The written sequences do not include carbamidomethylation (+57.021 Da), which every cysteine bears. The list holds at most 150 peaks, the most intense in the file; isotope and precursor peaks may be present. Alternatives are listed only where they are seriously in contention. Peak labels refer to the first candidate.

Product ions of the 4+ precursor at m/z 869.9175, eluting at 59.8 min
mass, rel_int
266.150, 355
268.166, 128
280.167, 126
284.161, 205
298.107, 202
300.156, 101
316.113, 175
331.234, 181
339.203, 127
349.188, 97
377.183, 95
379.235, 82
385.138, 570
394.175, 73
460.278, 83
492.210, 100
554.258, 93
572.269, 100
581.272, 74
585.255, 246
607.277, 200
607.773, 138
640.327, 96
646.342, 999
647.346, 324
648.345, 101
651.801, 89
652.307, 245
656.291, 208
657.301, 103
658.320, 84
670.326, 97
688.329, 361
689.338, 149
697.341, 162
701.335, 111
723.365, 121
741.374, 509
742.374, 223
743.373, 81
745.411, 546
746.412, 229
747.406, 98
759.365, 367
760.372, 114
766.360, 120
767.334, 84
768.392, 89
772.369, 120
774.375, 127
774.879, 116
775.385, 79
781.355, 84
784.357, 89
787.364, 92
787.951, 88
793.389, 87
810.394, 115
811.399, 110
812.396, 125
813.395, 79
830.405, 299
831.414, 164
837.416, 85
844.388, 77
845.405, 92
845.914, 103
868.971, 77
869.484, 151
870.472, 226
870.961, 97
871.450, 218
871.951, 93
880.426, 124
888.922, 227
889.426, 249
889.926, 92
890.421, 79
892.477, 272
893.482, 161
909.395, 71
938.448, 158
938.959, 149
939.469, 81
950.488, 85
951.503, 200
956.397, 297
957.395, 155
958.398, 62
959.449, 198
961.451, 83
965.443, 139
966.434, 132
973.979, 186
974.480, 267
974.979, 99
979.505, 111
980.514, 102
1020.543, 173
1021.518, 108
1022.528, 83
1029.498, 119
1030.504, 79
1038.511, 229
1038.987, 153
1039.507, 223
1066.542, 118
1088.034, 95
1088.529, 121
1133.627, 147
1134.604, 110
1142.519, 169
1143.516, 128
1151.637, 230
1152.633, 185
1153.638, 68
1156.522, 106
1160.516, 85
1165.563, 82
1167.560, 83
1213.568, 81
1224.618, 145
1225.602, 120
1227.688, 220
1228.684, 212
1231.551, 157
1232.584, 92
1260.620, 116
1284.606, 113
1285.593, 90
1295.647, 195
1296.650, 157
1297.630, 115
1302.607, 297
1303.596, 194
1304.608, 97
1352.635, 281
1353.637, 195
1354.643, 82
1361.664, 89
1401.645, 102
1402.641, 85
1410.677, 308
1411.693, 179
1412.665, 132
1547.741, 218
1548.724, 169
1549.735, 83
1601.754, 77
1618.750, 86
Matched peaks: no assignments
Top candidate: no peptide assigned
Observed mass: 3475.641 Da

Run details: Peptides were produced with trypsin as the protease. Measured on Q Exactive HF (HCD).